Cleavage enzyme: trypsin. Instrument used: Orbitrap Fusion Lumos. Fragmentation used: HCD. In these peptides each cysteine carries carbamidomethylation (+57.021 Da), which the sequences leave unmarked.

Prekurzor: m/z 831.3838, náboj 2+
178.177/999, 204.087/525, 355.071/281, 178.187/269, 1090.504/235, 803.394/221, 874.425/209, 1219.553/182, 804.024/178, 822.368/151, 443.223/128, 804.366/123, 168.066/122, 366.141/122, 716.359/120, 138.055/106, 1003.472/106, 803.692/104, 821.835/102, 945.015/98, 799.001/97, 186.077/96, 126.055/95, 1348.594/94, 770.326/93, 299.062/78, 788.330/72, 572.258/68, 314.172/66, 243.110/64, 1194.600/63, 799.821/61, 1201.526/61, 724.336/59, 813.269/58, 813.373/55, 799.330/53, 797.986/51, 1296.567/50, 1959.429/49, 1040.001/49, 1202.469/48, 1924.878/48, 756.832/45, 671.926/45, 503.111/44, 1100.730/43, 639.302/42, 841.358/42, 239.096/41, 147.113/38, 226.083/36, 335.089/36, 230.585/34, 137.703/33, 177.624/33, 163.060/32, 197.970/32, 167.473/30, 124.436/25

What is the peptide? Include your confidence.
VDVEESEASSSVSISH, high

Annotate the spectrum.
y2 243.110, b3 314.172, y4 443.223, b5 572.258, y7 716.359, y14^2 724.336, b7-H2O 770.326, b7 788.330, y8 803.394, p-H2O^2 822.368, b8-H2O 841.358, y9 874.425, y10 1003.472, y11 1090.504, b12-H2O 1201.526, b12 1219.553, y13 1348.594

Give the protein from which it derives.
Lamin-B1 (LMNB1, P20700, Homo sapiens), residues 419 to 434; number of other genes with the same peptide: 2.